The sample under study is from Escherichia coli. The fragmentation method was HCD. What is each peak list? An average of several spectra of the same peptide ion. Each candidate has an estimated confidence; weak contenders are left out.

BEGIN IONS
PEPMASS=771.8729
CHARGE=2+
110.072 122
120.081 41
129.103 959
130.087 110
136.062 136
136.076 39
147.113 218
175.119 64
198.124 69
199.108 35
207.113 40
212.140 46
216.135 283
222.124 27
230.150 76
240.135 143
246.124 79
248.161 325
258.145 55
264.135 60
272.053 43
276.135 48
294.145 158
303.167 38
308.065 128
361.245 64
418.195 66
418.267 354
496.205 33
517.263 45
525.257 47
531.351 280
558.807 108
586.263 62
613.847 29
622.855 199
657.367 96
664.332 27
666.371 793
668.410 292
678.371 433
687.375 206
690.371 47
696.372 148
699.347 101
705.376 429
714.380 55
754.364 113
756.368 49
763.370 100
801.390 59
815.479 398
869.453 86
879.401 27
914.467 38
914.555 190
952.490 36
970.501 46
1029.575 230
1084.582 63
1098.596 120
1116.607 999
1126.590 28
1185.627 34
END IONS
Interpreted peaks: 147.113 = y1; 248.161 = y2; 361.245 = y3; 418.267 = y4; 531.351 = y5; 668.410 = y6; 815.479 = y7; 914.555 = y8; 1029.575 = y9; 1116.607 = y10; 558.807 = y10^2; 622.855 = y11^2; 129.103 = y1-H2O; 130.087 = y1-NH3; 230.150 = y2-H2O; 1098.596 = y10-H2O; 613.847 = y11-H2O^2; 657.367 = y12-H3PO4^2; 198.124 = internal KS-H2O; 216.135 = internal KS; 110.072 = immonium H; 120.081 = immonium F
Assignment: MS[+79.9663]KSDVFHLGLTK
P(correct): 0.99
Modifications: phosphorylation on S2
Share of listed intensity explained: 56%
Bonds covered: 11 of 12
Taxon: Escherichia coli
Order not shown by the fragments: M1-S2